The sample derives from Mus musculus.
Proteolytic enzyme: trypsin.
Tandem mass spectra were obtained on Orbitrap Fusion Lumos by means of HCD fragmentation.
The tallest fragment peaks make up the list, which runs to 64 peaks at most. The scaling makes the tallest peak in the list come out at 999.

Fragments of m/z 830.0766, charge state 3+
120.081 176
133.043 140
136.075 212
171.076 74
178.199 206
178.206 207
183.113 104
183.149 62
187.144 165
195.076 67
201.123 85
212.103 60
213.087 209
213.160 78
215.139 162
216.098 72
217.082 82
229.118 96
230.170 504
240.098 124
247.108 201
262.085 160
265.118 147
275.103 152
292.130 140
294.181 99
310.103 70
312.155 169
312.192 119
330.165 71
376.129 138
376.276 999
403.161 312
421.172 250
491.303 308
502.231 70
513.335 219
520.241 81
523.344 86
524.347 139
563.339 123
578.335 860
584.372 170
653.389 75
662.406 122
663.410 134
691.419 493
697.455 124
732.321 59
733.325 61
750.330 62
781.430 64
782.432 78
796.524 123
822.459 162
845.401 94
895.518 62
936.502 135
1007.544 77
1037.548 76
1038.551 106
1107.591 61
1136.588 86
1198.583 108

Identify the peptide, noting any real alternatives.
1) EYQVETIVDTLC[+57.0215]TNMLSDK[+229.1629] 0.99

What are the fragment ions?
C(cam) immonium (133.04), Y immonium (136.08), internal-LS-18 (183.11), internal-TI-28 (187.14), internal-LS (201.12), internal-IV (213.16), internal-TI (215.14), internal-TN (216.10), internal-DT (217.08), internal-VE (229.12), cleaved tag (230.17), internal-C[+57.0215]T (262.09), a2 (265.12), b2-18 (275.10), internal-YQ (292.13), internal-VET-18 (312.16), internal-VET (330.17), internal-C[+57.0215]TN (376.13), y1 (376.28), b3-18 (403.16), b3 (421.17), y2 (491.30), b4-18 (502.23), b4 (520.24), y3 (578.34), y4 (691.42), b6-18 (732.32), b6 (750.33), y5 (822.46), b7-18 (845.40), y6 (936.50), y7 (1037.55)